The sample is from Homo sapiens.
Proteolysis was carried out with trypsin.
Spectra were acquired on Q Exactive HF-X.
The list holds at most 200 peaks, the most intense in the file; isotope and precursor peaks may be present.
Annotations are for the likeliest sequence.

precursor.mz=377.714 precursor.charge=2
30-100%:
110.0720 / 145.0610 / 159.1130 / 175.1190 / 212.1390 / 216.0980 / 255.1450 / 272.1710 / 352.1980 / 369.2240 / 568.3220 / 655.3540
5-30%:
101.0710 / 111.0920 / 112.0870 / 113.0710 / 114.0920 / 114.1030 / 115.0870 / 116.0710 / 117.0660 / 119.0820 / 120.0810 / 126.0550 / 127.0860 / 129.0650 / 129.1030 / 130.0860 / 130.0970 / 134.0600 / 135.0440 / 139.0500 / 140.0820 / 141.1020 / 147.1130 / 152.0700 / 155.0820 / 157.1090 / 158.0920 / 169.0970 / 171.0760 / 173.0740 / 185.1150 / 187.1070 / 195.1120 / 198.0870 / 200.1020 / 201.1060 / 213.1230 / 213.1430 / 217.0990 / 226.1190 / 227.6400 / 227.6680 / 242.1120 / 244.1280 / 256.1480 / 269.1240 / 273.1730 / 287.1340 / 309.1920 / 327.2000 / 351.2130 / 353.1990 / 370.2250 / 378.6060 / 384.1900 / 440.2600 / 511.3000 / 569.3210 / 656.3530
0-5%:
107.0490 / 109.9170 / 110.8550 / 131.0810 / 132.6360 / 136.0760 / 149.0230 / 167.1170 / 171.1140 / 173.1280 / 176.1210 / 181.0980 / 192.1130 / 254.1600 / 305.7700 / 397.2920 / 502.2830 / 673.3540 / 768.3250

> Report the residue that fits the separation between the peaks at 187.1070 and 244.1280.
Peak-to-peak difference 57.0210; matches glycine (G), residue mass 57.0215.

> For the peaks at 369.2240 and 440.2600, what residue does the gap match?
That is a gap of 71.0360, so it matches alanine (A) (residue mass 71.0371).

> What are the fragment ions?
  175.1190 y1 +R
  272.1710 y2 +P
  369.2240 y3 +P
  440.2600 y4 +A
  511.3000 y5 +A
  568.3220 y6 +G
  655.3540 y7 +S
  187.1070 b2 +VS
  244.1280 b3 +G
  157.1090 y1-H2O
  158.0920 y1-NH3
  254.1600 y2-H2O
  255.1450 y2-NH3
  351.2130 y3-H2O
  352.1980 y3-NH3
  169.0970 b2-H2O
  226.1190 b3-H2O
  159.1130 a2
  101.0710 internal GA-CO
  117.0660 internal SG-CO
  129.0650 internal GA
  145.0610 internal SG
  167.1170 internal PP-CO
  195.1120 internal PP
  198.0870 internal SGA-H2O
  200.1020 internal GAA
  216.0980 internal SGA
  287.1340 internal SGAA
  112.0870 imm. R-NH3
  176.1210 y1 13C
  217.0990 internal SGA 13C
  256.1480 y2-NH3 13C
  273.1730 y2 13C
  353.1990 y3-NH3 13C
  370.2250 y3 13C
  569.3210 y6 13C
  656.3530 y7 13C

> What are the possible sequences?
VSGAAPPR
Certainty: 0.99

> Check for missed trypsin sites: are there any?
None.

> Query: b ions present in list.
b2 and b3.

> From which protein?
ATP-dependent RNA helicase DDX42 (DDX42, Q86XP3), residues 243 to 250.

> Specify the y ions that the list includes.
y1, y2, y3, y4, y5, y6 and y7.